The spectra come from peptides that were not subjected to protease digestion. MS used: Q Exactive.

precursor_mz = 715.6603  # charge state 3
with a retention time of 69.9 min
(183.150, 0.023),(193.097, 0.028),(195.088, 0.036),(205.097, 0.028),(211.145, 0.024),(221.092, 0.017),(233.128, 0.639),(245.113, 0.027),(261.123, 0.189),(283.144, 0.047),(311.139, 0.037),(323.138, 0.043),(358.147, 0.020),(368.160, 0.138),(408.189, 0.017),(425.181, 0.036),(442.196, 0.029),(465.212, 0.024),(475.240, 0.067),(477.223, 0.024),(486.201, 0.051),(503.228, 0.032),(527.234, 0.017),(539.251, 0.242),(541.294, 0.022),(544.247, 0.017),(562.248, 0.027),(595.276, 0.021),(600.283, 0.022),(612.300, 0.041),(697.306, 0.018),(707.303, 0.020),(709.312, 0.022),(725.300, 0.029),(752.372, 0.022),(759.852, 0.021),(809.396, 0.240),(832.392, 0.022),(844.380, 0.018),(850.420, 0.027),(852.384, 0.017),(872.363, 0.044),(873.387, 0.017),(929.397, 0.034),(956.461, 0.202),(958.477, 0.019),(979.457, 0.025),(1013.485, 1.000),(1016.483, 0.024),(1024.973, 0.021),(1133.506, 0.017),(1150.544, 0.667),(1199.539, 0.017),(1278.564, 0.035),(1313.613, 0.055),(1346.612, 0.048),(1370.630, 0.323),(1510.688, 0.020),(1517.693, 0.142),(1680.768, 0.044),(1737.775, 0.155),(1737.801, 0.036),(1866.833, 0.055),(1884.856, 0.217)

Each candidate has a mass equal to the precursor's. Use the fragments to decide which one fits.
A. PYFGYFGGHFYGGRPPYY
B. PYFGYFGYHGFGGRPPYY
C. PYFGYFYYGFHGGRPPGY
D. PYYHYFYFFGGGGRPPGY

B, that is, PYFGYFGYHGFGGRPPYY.

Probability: 99%
Peak identities: {"y9": 1013.49, "y10": 1150.54, "a2": 233.13, "y12": 1370.63, "y4": 539.25, "y7": 809.40, "y16": 1884.86, "y8": 956.46, "b2": 261.12, "y15": 1737.78, "y13": 1517.69, "int(YFG)": 368.16, "y11": 1313.61, "int(YF-CO)": 283.14, "y14": 1680.77, "int(YF)": 311.14, "int(HG)": 195.09, "int(GYFG)": 425.18, "y3": 442.20, "int(FG)": 205.10, "int(GY-CO)": 193.10, "b4": 465.21, "y6": 752.37, "b12^2": 697.31, "b15^2": 852.38, "int(GY)": 221.09, "y10-NH3": 1133.51, "b3": 408.19}